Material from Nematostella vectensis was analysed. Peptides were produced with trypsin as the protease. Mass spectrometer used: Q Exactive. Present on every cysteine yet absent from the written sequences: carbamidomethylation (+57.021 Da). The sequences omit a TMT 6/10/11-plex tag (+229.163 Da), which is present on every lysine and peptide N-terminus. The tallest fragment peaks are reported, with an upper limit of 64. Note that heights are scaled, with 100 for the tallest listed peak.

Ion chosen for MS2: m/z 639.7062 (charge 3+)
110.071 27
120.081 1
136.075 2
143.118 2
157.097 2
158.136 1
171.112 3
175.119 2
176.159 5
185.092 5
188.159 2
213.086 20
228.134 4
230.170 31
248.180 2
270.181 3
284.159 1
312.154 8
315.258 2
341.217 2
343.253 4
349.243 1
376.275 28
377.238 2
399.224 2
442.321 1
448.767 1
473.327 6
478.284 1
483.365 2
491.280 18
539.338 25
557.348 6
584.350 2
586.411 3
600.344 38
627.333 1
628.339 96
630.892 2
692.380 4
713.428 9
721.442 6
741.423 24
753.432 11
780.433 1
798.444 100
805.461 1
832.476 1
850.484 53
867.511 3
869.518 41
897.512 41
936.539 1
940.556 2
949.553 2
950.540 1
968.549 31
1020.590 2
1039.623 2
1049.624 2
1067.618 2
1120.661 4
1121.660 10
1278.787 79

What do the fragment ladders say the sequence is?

Neutral mass 1916.097 Da (precursor m/z 639.7062, 3+).

y series (read from the C-terminus; start 19.018, water plus a proton):
y1 376.275: +357.257 = K(+229.16)
y2 539.338: +163.063 = Y
y4 753.432: +214.094 = a gap, perhaps D + V
y5 850.484: +97.052 = P
y6 949.553: +99.069 = V
y7 1020.590: +71.037 = A
Difference between MH+ and the last y ion: 896.51 = unidentified residues

Series: b; read from: N-terminus; start: a proton (1.007):
b? 491.280: +490.273 = a gap, perhaps F + N, after taking off the terminal +229.16
b? 628.339: +137.059 = H
b? 741.423: +113.084 = L/I
b? 798.444: +57.021 = G
b? 897.512: +99.068 = V
b? 968.549: +71.037 = A
b? 1067.618: +99.069 = V

Combined: (490.273 Da)HLGVAVP(214.094 Da)YK. These steps give only the mass of each gap. L = Leu or Ile.

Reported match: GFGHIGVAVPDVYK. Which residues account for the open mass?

The gap of 490.273 is [TMT6plex]-GFG, calculated 490.274.
The gap of 214.094 is DV, calculated 214.095.
Its calculated mass is 1916.093 Da, and the precursor gives 1916.097.

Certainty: very strong
Fragment matches: 110.071 [Imm-H]; 120.081 [Imm-F]; 136.075 [Imm-Y]; 143.118 [int. IG-CO]; 157.097 [int. GV]; 171.112 [int. IG]; 185.092 [int. PD-CO]; 213.086 [int. PD]; 228.134 [int. GVA]; 230.170 [cleaved tag]; 270.181 [int. IGV]; 312.154 [int. VPD]; 341.217 [int. IGVA]; 376.275 [y1+]; 491.280 [b3+]; 539.338 [y2+]; 600.344 [a4+]; 628.339 [b4+]; 713.428 [a5+]; 741.423 [b5+]; 753.432 [y4+]; 780.433 [b6-H2O+]; 798.444 [b6+]; 832.476 [y5-H2O+]; 850.484 [y5+]; 869.518 [a7+]; 897.512 [b7+]; 940.556 [a8+]; 949.553 [y6+]; 950.540 [b8-H2O+]; 968.549 [b8+]; 1020.590 [y7+]; 1039.623 [a9+]; 1067.618 [b9+]